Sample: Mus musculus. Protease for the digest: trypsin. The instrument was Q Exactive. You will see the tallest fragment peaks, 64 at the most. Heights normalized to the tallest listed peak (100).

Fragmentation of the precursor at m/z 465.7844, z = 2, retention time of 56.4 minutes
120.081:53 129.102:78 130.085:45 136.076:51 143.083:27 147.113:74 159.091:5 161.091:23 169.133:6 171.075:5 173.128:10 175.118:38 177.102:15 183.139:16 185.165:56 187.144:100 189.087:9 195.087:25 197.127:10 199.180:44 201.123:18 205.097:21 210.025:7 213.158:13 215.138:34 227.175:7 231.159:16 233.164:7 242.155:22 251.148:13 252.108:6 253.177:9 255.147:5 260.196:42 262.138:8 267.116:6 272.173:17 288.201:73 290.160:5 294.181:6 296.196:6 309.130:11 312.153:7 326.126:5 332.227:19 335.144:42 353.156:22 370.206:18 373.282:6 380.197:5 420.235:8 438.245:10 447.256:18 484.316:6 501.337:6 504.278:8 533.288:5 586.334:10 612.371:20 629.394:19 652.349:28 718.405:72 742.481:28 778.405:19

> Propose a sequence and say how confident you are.
STLQQLLK
Confidence in the match: very strong
Runners-up: -

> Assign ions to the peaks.
y1-H2O (129.102) | y1-NH3 (130.085) | y1 (147.113) | a2 (161.091) | b2-H2O (171.075) | b2 (189.087) | y2 (260.196) | y3 (373.282) | y4-NH3 (484.316) | y4 (501.337) | y5-NH3 (612.371) | y5 (629.394) | y6 (742.481)

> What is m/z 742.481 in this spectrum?
The peak at m/z 742.481 comes from y6, that is, the last 6 residues (LQQLLK), charge 1+.

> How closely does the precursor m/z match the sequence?
Theoretical m/z 465.7846; mass error -0.4 ppm.

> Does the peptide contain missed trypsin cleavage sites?
None present.